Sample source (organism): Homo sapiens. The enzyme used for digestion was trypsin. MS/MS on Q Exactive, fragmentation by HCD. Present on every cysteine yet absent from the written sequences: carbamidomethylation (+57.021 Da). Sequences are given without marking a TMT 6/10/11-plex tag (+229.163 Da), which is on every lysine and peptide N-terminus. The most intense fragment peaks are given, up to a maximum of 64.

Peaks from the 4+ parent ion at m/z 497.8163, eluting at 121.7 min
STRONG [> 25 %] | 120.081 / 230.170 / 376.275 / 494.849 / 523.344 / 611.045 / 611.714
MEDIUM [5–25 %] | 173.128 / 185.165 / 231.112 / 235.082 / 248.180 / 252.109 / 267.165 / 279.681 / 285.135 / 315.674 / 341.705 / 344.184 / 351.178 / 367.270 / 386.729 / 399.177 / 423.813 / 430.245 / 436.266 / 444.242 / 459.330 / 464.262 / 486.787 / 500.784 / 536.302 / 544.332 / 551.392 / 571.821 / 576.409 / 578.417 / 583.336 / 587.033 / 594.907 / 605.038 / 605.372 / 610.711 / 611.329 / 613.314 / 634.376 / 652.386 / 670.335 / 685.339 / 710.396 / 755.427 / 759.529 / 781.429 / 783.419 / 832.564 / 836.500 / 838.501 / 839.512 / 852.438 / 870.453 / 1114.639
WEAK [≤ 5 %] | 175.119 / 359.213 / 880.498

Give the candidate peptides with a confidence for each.
  ERN(deam)GLSLAALKK (confident)

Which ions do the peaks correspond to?
376.275 = y1, 230.170 = whole tag, 494.849 = y5^2+, 670.335 = b4-NH3, 536.302 = b8^2+, 459.330 = y4^2+, 594.907 = y7^2+, 315.674 = b3^2+, 571.821 = b9^2+, 551.392 = y6^2+, 444.242 = b6^2+, 500.784 = b7^2+, 423.813 = y3^2+, 613.314 = b3-NH3, 783.419 = b5-NH3, 870.453 = b6-NH3, 367.270 = y2^2+, 344.184 = b4^2+, 359.213 = b1

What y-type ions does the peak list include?
y1, y2, y3, y4, y5, y6 and y7.

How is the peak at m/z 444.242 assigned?
m/z 444.242 is assigned as b6^2+, that is, the first 6 residues (ERNGLS), charge 2+.

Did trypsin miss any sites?
2 missed: after R2 and K11.